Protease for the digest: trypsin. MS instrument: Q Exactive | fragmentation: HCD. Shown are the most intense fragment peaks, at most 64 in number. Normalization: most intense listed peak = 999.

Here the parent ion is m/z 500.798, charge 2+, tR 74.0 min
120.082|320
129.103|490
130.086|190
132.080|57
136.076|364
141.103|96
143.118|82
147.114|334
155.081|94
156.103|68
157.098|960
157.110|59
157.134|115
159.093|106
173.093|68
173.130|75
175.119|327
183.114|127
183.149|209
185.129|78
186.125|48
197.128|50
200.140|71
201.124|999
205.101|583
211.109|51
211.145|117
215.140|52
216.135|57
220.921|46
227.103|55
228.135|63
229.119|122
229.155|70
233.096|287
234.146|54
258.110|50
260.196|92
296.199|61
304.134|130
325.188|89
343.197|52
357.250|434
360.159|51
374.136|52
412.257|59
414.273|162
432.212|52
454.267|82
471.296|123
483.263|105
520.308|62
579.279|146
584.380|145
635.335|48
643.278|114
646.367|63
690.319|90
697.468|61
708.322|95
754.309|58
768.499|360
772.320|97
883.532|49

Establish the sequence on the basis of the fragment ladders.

The precursor, m/z 500.798 with charge state 2+, has neutral mass 999.581 Da.

The y-ion series, read from the C-terminus, with a start of 19.018 (water plus a proton):
y1 147.114: +128.096 = K
y2 260.196: +113.082 = L/I
y3 357.250: +97.054 = P
y4 471.296: +114.046 = N
y5 584.380: +113.084 = L/I
y6 697.468: +113.088 = L/I
y7 768.499: +71.031 = A
MH+ minus the last y ion: 232.09 = a mass that would fit M + T

We read the b series from the N-terminus, starting from a proton (1.007):
b2 233.096: +232.089 = a mass that would fit M + T
b3 304.134: +71.038 = A

What the steps support is [gap 232.089]ALLNPLK; they leave the rest open. Each L may be isoleucine.

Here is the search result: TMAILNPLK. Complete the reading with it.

TM weighs 232.088, for the gap of 232.089.
Peptide mass: 999.579 Da (calculated).

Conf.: confident
Fragment matches: y1+ +K 147.114, y2+ +L 260.196, y3+ +P 357.250, y4+ +N 471.296, y5+ +L 584.380, y6+ +I 697.468, y7+ +A 768.499, b2+ +TM 233.096, b3+ +A 304.134, y1-H2O+ 129.103, y1-NH3+ 130.086, y4-NH3+ 454.267, a2+ 205.101, LNP internal 325.188, AILN internal 412.257